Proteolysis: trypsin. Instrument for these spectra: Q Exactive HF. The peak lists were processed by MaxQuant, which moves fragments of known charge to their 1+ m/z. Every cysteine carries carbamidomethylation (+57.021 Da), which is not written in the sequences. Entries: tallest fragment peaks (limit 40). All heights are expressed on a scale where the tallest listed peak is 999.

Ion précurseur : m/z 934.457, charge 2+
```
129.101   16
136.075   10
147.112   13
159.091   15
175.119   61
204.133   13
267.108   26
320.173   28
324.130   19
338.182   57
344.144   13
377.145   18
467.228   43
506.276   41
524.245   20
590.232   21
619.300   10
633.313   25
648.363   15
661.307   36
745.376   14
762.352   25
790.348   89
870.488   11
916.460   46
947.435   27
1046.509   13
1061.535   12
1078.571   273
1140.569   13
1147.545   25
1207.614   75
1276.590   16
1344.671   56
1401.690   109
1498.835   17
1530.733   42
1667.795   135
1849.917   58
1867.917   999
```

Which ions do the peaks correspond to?
175.119 y1 +R
648.363 y6
1078.571 y9 +PWF
1207.614 y10 +E
1344.671 y11 +H
1401.690 y12 +G
1530.733 y13 +E
1667.795 y14 +H
338.182 b3 +SIH
467.228 b4 +E
524.245 b5 +G
661.307 b6 +H
790.348 b7 +E
1061.535 y9-NH3
320.173 b3-H2O
633.313 a6
762.352 a7
1867.917 parent
267.108 HE internal
324.130 HEG internal
159.091 imm. W

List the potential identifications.
SIHEGHEPWFGTLTTR 0.99